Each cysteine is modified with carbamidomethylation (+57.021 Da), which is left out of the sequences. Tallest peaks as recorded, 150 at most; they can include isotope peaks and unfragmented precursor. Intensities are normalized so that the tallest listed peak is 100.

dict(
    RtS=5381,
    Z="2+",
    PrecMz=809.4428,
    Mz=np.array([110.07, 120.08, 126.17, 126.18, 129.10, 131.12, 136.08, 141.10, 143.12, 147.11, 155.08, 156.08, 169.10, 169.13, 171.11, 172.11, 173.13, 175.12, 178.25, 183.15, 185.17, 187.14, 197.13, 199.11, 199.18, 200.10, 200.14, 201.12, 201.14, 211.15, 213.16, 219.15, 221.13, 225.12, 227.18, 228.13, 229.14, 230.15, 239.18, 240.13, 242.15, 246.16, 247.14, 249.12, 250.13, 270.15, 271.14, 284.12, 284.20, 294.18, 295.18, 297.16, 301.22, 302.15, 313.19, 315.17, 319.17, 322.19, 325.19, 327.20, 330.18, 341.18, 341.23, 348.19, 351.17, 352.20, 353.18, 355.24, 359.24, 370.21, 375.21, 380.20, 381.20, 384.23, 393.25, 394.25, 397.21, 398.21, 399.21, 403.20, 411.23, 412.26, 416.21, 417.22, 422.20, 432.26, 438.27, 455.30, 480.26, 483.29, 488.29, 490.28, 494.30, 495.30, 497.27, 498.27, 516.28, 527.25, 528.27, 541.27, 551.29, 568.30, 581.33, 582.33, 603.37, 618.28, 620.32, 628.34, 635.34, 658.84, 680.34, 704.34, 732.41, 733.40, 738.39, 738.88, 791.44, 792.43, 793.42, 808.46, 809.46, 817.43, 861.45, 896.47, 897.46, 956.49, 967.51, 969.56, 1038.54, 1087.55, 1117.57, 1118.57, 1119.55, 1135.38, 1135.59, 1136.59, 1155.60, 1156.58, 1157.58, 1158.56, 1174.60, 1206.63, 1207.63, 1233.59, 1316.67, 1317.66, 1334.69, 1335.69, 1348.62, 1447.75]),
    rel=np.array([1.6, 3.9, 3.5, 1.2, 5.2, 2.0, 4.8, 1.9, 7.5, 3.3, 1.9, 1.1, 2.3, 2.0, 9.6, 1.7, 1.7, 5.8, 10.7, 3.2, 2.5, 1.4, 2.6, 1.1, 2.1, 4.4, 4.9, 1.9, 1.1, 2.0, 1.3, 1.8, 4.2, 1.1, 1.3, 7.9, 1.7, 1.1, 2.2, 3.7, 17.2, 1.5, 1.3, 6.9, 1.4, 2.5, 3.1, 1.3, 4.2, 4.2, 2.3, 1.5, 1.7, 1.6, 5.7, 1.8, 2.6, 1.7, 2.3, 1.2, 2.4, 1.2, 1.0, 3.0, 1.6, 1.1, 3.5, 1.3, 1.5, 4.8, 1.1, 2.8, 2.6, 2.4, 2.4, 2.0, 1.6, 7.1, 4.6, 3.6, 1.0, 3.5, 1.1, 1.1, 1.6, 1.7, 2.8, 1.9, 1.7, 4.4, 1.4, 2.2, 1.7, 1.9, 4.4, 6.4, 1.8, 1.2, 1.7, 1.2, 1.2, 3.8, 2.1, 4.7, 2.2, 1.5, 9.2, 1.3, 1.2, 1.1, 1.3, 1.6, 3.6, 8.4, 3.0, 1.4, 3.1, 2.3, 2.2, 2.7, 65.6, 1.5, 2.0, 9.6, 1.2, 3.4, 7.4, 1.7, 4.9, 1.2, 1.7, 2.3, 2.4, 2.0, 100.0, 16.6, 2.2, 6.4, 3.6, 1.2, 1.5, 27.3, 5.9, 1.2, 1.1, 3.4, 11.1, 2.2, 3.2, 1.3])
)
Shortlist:
#1 AVIQAPAAYIGMIGSR, 0.99
PTMs: none | Formula: C72H120N20O20S | Theoretical neutral mass: 1616.8708 Da | Precursor mass error: +0.1 ppm | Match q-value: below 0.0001 | Order taken from the database: A1-V2, G11-M12, G14-S15
Assigned peaks: 175.12 y1 | 319.17 y3 | 432.26 y4 | 620.32 y6 | 733.40 y7 | 896.47 y8 | 967.51 y9 | 1038.54 y10 | 1135.59 y11 | 568.30 y11 2+ | 1206.63 y12 | 1334.69 y13 | 171.11 b2 | 284.20 b3 | 483.29 b5 | 302.15 y3-NH3 | 1117.57 y11-H2O | 1118.57 y11-NH3 | 1316.67 y13-H2O | 1317.66 y13-NH3 | 658.84 y13-H2O 2+ | 143.12 a2 | 455.30 a5 | 141.10 AP-CO internal | 169.10 AP internal | 172.11 QA-CO internal | 185.17 VI-CO internal | 200.10 QA internal | 213.16 VI internal | 240.13 APA internal | 242.15 IQ internal | 297.16 QAP internal | 313.19 IQA internal | 348.19 AYI internal | 403.20 PAAY internal | 516.28 PAAYI internal | 136.08 Y immonium | 897.46 y8 isotope | 1136.59 y11 isotope | 1207.63 y12 isotope | 1335.69 y13 isotope

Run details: The material is from Moorella thermoacetica ATCC 39073. Sample details: strain: ATCC 39073. The proteins were cleaved with trypsin. Instrument: Orbitrap Fusion Lumos (fragmentation by HCD).